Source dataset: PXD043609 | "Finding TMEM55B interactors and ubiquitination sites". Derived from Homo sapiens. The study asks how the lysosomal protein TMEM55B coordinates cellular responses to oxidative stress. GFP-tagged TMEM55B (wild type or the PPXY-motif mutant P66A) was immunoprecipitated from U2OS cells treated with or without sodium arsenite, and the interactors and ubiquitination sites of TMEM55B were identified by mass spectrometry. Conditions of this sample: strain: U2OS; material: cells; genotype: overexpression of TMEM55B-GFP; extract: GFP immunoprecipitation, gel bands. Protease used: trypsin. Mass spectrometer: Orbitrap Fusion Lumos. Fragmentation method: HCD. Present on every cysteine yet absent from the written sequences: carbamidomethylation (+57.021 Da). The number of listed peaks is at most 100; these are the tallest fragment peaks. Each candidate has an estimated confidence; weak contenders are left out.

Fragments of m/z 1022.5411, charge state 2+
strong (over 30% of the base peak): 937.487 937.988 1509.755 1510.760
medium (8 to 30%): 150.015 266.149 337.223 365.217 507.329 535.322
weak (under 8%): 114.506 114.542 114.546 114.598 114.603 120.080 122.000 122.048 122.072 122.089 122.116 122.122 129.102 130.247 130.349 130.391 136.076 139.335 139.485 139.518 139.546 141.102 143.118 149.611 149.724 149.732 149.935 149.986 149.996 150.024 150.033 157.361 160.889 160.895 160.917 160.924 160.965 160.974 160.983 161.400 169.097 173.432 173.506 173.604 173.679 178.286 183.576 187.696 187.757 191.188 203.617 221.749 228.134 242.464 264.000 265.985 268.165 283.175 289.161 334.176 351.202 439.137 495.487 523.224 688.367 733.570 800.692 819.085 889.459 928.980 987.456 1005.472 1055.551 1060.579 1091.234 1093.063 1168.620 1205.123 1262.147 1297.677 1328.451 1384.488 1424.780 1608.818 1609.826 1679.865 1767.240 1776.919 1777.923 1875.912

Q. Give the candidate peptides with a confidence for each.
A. GLPPAVPDELLTLYFENR 0.99

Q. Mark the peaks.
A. 120.080 [imm. F]; 136.076 [imm. Y]; 143.118 [a2]; 266.149 [int(PPA)]; 268.165 [b3]; 289.161 [y2]; 337.223 [a4]; 365.217 [b4]; 507.329 [a6]; 535.322 [b6]; 928.980 [y16-NH3^2+]; 937.487 [y16^2+]; 1055.551 [y8]; 1297.677 [y10]; 1509.755 [y12]; 1510.760 [y12 13C]; 1608.818 [y13]; 1609.826 [y13 13C]; 1679.865 [y14]; 1776.919 [y15]; 1777.923 [y15 13C]

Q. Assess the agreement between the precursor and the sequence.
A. Against the calculated m/z of 1022.5411, the error is 0.0 ppm.